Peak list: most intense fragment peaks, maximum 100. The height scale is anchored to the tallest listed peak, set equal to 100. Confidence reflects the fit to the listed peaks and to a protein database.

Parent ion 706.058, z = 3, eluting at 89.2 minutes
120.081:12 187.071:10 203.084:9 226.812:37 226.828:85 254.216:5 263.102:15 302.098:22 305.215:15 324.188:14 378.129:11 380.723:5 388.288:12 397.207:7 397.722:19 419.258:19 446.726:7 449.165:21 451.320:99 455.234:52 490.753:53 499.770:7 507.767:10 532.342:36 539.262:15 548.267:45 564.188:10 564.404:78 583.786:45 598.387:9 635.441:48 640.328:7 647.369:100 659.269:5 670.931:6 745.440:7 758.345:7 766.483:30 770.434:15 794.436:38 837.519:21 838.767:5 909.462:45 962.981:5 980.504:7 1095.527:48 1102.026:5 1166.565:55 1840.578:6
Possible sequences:
1. (tmtpro)-NIDFDADALAMALK(tmtpro): 0.99
Modified residues: a TMTpro tag on the N-terminus and a TMTpro tag on K14
Molecular formula: C82[13C]14H156N18[15N]4O28S
Calculated monoisotopic mass: 2115.1531 Da
Matched intensity: 59%
Cleavages seen: 13 of 13
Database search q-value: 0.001
Protein: Peptidyl-prolyl cis-trans isomerase (fkpA, Q6MK44)
Residues: 49-62
Precursor neutral mass: 2115.152 Da
Specificity: one end was not made by the enzyme
Interpreted peaks: 451.320 is y1; 564.404 is y2; 635.441 is y3; 766.483 is y4; 837.519 is y5; 419.258 is b1; 532.342 is b2; 647.369 is b3; 794.436 is b4; 909.462 is b5; 980.504 is b6; 1095.527 is b7; 1166.565 is b8; 187.071 is internal DA; 203.084 is internal AM; 263.102 is internal DF; 302.098 is internal DAD; 378.129 is internal DFD; 449.165 is internal DFDA; 120.081 is immonium F; 305.215 is tag ion

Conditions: Protein cleavage by trypsin. Acquired on Orbitrap Fusion Lumos.